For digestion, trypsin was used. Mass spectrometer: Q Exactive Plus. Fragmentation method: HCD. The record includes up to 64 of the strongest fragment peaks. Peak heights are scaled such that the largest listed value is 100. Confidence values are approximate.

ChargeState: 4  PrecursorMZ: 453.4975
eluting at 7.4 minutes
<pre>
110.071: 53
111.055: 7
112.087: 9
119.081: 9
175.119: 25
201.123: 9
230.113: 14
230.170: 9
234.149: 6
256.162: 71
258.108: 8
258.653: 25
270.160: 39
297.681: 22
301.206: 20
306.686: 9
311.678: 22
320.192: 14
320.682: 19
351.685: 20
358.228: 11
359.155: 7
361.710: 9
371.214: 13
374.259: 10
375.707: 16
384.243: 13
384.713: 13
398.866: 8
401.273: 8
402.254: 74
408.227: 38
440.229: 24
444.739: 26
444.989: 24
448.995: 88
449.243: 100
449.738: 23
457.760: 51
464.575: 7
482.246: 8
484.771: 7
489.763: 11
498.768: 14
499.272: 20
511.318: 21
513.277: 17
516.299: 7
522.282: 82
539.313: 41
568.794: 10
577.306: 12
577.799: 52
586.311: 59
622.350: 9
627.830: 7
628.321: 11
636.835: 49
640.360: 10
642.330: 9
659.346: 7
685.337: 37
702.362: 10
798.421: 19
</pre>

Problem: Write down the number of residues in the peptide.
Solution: Number of residues: 14.

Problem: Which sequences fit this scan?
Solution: [TMT6plex]-ATHTQEVLGEQGRR, 99%

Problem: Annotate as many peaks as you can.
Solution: immonium H 110.07, immonium R-NH3 112.09, y1 175.12, int. TQ 230.11, whole tag 230.17, int. QE 258.11, y4(2+) 258.65, b3(2+) 270.16, b1 301.21, b4-H2O(2+) 311.68, b4(2+) 320.68, y6(2+) 351.69, int. TQE 359.16, y3-NH3 371.21, a2 374.26, b5-H2O(2+) 375.71, b2-H2O 384.24, b5(2+) 384.71, b2 402.25, y7(2+) 408.23, b6-H2O(2+) 440.23, p-H2O(4+) 449.00, p-H2O(4+) 13C 449.24, y8(2+) 457.76, b7-H2O(2+) 489.76, b7(2+) 498.77, y4-NH3 499.27, a3 511.32, y9-H2O(2+) 513.28, y4 516.30, y9(2+) 522.28, b3 539.31, y10-H2O(2+) 577.31, y10-NH3(2+) 577.80, y10(2+) 586.31, b4-H2O 622.35, y11-H2O(2+) 627.83, y5-NH3 628.32, y11(2+) 636.84, b4 640.36, y6-NH3 685.34, y6 702.36, y7-NH3 798.42

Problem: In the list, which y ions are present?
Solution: y1, y4, y6, y7, y8, y9, y10 and y11.

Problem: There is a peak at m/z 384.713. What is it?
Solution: Peak m/z 384.713 -> b5(2+): the first 5 residues (ATHTQ), charge 2+.

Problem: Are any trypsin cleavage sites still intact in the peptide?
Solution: Yes; the enzyme missed 1, after R13.

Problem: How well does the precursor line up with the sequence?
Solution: Calculated m/z 453.4985 implies an error of -2.2 ppm.